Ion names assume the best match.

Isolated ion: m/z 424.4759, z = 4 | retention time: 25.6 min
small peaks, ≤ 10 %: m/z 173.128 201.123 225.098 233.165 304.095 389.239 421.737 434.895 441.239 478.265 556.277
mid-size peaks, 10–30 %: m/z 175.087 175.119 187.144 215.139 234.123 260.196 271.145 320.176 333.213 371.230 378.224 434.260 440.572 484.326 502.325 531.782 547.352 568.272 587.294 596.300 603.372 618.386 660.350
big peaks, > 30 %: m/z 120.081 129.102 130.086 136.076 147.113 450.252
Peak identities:
- 147.113: y1
- 333.213: y3
- 434.260: y4
- 618.386: y6
- 378.224: y7++
- 421.737: y8++
- 450.252: y9++
- 531.782: y10++
- 596.300: y11++
- 660.350: y12++
- 440.572: y12+++
- 478.265: y13+++
- 129.102: y1-H2O
- 130.086: y1-NH3
- 587.294: y11-H2O++
- 187.144: IT-CO internal
- 215.139: IT internal
- 225.098: SH internal
- 371.230: LKE internal
- 120.081: F immonium
- 136.076: Y immonium
Plausible peptides:
* DFLKEYGSHAITSVK, probability 60%
* NFLKEYGSHAITSVK via the M+1 peak, probability 35%

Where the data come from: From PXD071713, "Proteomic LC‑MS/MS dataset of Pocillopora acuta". Sample species: Pocillopora acuta. Recorded for this sample: material: whole larvae (pool of 10); time: stage 4 settler. enzyme=trypsin. The spectra come from Q Exactive HF, and fragmentation was by HCD.